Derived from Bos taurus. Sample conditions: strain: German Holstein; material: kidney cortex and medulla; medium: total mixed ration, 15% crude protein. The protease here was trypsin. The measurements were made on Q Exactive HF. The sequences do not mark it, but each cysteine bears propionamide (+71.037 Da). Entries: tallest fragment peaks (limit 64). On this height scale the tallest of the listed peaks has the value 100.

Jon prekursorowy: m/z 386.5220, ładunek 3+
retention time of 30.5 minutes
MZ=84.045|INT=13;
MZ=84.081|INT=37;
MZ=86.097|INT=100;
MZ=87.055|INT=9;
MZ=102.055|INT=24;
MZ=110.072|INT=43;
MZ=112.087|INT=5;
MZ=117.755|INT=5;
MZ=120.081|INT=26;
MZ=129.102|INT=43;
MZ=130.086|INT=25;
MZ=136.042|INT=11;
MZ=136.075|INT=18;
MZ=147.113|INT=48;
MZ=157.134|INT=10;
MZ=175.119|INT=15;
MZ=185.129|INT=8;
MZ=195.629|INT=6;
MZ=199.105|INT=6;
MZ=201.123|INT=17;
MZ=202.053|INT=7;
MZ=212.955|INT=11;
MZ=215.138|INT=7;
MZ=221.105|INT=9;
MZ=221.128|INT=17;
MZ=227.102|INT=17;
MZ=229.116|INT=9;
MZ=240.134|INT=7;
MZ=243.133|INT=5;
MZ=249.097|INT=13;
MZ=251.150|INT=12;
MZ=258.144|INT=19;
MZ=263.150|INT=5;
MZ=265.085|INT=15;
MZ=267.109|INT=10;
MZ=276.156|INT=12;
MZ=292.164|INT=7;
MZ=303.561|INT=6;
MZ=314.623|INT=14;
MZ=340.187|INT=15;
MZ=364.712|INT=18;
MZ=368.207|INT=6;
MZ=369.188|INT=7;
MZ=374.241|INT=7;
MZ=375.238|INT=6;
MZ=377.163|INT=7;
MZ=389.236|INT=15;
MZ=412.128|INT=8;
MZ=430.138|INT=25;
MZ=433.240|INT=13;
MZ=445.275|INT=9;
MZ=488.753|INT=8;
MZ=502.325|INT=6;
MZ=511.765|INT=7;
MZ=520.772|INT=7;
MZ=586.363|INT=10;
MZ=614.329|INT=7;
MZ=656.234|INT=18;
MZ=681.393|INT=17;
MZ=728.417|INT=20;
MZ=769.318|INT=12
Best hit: M[+31.9898]EHPELLEK (85%)
PTMs: dioxidation on M1
Calculated mass: 1156.5434 Da
Cleavages seen: 6 of 8
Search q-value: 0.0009
From protein: Glutathione S-transferase kappa (GSTK1, A0AAA9TW47)
Protein positions: 108-116
Stretches of unproven order: M1-E2, P4-E5
Peak labels: 147.11 [y1] | 276.16 [y2] | 389.24 [y3] | 502.33 [y4] | 728.42 [y6] | 364.71 [y6^2] | 433.24 [y7^2] | 430.14 [b3] | 656.23 [b5] | 769.32 [b6] | 129.10 [y1-18] | 130.09 [y1-17] | 258.14 [y2-18] | 614.33 [y5-17] | 488.75 [y8-18^2] | 412.13 [b3-18] | 136.04 [a1] | 265.09 [a2] | 199.11 [int PE-28] | 215.14 [int EL-28] | 227.10 [int PE] | 243.13 [int EL] | 249.10 [int EH-18] | 267.11 [int EH] | 340.19 [int PEL] | 84.05 [E-18 immonium] | 84.08 [K-17 immonium] | 86.10 [L/I immonium] | 102.06 [E immonium] | 110.07 [H immonium]